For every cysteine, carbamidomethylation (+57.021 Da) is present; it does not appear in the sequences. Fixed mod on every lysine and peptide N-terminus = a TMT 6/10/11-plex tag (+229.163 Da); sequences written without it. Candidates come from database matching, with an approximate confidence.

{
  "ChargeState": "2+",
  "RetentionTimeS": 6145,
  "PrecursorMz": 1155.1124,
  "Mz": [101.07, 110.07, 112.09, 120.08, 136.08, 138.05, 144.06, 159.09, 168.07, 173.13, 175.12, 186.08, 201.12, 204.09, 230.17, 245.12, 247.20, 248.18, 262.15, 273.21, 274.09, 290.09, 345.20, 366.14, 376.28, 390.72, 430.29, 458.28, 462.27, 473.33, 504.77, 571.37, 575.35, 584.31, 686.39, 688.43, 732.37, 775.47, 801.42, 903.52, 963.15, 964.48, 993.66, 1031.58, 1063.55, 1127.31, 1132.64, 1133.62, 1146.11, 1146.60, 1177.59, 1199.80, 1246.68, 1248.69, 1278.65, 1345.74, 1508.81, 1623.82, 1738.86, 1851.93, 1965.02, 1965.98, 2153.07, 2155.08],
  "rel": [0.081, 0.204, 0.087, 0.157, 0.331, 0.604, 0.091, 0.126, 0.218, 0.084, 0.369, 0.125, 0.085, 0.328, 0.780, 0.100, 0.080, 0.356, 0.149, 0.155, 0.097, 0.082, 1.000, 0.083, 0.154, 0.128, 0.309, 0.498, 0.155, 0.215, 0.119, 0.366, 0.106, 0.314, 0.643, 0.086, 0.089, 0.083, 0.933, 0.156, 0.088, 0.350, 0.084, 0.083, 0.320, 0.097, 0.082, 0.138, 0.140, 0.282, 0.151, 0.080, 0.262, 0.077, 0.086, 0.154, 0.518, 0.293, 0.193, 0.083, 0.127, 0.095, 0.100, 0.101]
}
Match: DLLDDYVNTQGASLLSLSR
Conf.: firm, 99%
Elemental formula: C97[13C]4H166N25[15N]O35
Calculated mass: 2308.2113 Da
Mass error: -0.5 ppm
Explained intensity: 67%
Backbone bonds with an ion: 16 of 18
Termini: one end was not made by the enzyme
Residues the ladder does not order: G11-A12, S16-L17
Labelled peaks: 101.07 -> Q immonium | 112.09 -> R-NH3 immonium | 136.08 -> Y immonium | 173.13 -> SL-CO internal | 175.12 -> y1 | 201.12 -> SL internal | 230.17 -> tag ion | 245.12 -> y2-NH3 | 262.15 -> y2 | 345.20 -> b1 | 430.29 -> a2 | 458.28 -> b2 | 462.27 -> y4 | 571.37 -> b3 | 575.35 -> y5 | 686.39 -> b4 | 688.43 -> y6 | 775.47 -> y7 | 801.42 -> b5 | 903.52 -> y9 | 964.48 -> b6 | 1031.58 -> y10 | 1063.55 -> b7 | 1132.64 -> y11 | 1146.11 -> p-H2O^2+ | 1146.60 -> p-NH3^2+ | 1177.59 -> b8 | 1246.68 -> y12 | 1278.65 -> b9 | 1345.74 -> y13 | 1508.81 -> y14 | 1623.82 -> y15 | 1738.86 -> y16 | 1851.93 -> y17 | 1965.02 -> y18

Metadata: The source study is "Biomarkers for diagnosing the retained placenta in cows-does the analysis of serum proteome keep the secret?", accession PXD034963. organism=Bos taurus. Recorded for this sample: material: serum; time: 12-24 h after calving; mixed groups: retained placenta and physiologic puerperium samples plus pooled internal standard. The peptides come from proteins digested with trypsin. Data acquired on Q Exactive.